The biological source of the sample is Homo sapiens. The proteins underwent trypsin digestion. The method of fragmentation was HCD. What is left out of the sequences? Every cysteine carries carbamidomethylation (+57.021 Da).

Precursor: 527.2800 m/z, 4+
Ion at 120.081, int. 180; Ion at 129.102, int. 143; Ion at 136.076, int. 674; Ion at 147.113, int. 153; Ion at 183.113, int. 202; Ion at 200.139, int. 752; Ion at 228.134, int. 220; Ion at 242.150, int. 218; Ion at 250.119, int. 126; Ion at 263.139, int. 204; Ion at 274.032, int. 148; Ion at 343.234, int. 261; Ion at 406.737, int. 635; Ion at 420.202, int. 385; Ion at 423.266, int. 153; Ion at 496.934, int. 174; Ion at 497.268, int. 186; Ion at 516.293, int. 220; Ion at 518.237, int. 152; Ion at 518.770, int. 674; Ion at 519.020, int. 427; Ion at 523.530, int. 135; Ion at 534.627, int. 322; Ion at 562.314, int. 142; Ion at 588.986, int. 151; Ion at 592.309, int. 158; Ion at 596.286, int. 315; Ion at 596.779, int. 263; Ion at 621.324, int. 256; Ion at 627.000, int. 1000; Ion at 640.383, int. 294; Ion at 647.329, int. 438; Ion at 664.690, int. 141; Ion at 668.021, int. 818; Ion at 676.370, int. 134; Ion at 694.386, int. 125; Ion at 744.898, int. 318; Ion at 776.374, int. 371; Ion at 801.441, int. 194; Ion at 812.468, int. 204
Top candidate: NLNYLHLDYN(deam)FNLKPVK [very likely]; or NLNYLHLDYNFN(deam)LKPVK [long shot]
Modified residues: deamidation on N10 | Chemical formula: C99H148N24O27 | Bonds covered: 10 of 16 | From protein: Pre-mRNA-processing-splicing factor 8 (PRPF8, Q6P2Q9) | Protein positions: 512-528 | Protein's organism: Homo sapiens | Order taken from the database: L7-D8, Y9-N10, F11-K14, P15-V16
Assignments (best match): immonium F 120.081; y1-H2O 129.102; immonium Y 136.076; y1 147.113; a2 200.139; b2 228.134; y3 343.234; y7++ 423.266; y12+++ 496.934; y12+++ isotope 497.268; y13+++ 534.627; y9++ 562.314; y14+++ 588.986; y15+++ 627.000; y16+++ 664.690; y11++ 676.370; y12++ 744.898; y13++ 801.441